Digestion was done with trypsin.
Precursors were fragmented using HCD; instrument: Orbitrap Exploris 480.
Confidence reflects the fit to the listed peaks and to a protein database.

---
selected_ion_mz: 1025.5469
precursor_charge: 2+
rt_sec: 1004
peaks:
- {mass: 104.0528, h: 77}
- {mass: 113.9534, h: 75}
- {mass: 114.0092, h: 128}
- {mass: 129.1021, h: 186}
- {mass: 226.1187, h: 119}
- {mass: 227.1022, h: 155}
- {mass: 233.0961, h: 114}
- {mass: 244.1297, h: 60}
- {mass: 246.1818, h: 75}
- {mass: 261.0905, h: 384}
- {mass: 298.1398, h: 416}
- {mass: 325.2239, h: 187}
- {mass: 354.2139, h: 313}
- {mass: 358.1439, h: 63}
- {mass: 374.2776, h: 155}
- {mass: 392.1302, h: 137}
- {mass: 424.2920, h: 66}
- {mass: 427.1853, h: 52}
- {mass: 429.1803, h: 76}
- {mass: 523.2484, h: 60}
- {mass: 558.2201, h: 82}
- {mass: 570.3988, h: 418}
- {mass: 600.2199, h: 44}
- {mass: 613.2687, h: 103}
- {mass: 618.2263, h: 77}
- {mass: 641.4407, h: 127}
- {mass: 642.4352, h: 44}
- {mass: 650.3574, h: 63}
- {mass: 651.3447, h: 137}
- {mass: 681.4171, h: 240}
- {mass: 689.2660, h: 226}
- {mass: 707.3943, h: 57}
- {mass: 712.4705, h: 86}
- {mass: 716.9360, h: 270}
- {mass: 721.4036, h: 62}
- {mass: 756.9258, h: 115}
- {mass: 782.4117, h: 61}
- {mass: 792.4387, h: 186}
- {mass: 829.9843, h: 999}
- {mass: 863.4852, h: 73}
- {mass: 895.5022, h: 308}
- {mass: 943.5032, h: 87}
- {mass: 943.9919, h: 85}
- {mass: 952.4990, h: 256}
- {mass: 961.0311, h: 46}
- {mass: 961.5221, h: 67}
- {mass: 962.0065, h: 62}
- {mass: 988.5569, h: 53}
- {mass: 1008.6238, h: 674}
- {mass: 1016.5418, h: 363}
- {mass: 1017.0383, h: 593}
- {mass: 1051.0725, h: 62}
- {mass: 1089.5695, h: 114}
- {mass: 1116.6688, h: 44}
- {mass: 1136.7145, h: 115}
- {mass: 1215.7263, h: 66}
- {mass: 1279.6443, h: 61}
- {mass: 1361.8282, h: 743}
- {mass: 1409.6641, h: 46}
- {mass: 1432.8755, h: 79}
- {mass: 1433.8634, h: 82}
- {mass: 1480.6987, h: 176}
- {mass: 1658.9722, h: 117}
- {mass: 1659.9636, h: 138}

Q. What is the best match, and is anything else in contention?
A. EMMPEAPQKPQAAAPVKVK
Probability correct: 99%

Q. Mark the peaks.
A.
104.0528	imm. M
129.1021	y1-H2O
226.1187	internal PQ
227.1022	internal PE
233.0961	a2
246.1818	y2
261.0905	b2
298.1398	internal PEA
325.2239	internal PVK
354.2139	internal PQK
358.1439	internal MPE
374.2776	y3
392.1302	b3
424.2920	internal PVKV
429.1803	internal MPEA
523.2484	internal PEAPQ
570.3988	y5
600.2199	b5-H2O
618.2263	b5
641.4407	y6
651.3447	internal PEAPQK
681.4171	y13^2
689.2660	b6
712.4705	y7
716.9360	y14^2
829.9843	y16^2
895.5022	y17^2
943.9919	b18-NH3^2
952.4990	b18^2
961.0311	y18^2
1008.6238	y10
1016.5418	p-H2O^2
1017.0383	p-NH3^2
1136.7145	y11
1361.8282	y13
1409.6641	b13
1432.8755	y14
1480.6987	b14
1658.9722	y16
1659.9636	y16 M+1

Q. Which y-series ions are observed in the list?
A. y2, y3, y5, y6, y7, y10, y11, y13, y14, y16, y17 and y18.

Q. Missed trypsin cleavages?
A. Cleavage was missed after K17, for a total of 1.